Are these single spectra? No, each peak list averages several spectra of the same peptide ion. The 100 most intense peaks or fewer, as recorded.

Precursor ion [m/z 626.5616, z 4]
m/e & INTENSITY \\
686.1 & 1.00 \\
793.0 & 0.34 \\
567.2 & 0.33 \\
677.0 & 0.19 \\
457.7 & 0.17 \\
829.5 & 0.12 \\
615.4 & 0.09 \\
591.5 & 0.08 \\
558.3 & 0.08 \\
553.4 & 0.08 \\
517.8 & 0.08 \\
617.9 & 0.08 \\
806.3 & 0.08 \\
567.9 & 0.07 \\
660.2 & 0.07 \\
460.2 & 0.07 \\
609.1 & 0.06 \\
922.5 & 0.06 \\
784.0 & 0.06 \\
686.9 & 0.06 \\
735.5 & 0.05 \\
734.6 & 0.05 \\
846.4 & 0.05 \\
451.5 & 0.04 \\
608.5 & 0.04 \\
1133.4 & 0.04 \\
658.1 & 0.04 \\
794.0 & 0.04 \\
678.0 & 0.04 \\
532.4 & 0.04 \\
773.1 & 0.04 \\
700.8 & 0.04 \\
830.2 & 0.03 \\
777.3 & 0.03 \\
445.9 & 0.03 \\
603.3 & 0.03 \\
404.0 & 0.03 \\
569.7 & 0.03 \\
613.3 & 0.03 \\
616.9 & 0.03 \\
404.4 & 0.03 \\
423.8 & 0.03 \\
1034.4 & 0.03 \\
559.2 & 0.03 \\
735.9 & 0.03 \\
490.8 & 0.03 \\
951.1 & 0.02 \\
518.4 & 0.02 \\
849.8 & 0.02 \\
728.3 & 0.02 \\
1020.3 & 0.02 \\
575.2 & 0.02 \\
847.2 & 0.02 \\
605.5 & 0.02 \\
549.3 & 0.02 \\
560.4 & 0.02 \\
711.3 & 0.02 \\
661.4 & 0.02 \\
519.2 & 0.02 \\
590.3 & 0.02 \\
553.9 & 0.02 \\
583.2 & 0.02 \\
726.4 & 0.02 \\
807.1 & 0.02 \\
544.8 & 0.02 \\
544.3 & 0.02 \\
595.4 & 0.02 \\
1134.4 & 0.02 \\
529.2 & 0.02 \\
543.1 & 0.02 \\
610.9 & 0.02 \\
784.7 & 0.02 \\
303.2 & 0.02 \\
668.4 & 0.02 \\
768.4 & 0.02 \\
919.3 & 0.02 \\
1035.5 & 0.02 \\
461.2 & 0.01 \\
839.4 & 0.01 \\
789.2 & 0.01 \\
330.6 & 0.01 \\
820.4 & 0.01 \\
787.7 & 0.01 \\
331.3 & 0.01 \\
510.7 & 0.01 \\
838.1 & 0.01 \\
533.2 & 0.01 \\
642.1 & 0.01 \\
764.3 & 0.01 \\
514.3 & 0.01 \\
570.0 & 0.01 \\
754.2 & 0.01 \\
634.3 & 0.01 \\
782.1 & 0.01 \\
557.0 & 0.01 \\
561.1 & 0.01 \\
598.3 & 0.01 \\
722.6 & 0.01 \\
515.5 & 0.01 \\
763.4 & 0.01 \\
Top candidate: SEKDSMGAIDVPADKLWGAQTQR, 99%
Modifications: none; Molecular formula: C106H171N31O37S; Intensity explained: 57%; Cleavages seen: 9 of 22; Stretches of unproven order: S1-D4, S5-A8, P12-L16, Q20-R23
Peaks accounted for: 457.7 = y12³⁺; 460.2 = b4; 461.2 = b4 iso1; 532.4 = y4; 558.3 = b11-H2O²⁺; 567.2 = b11²⁺; 603.3 = y5; 615.4 = b17³⁺; 677.0 = y12-H2O²⁺; 686.1 = y12²⁺; 735.5 = y13²⁺; 793.0 = y14²⁺; 806.3 = b8; 829.5 = b16²⁺; 846.4 = y7; 922.5 = b17²⁺; 951.1 = b18²⁺; 1034.4 = b10; 1035.5 = b10 iso1; 1133.4 = b11; 1134.4 = b11 iso1

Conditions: Sample source (organism): Escherichia coli. Dissociation method: CID. Fragment m/z values are accurate only to about 0.5.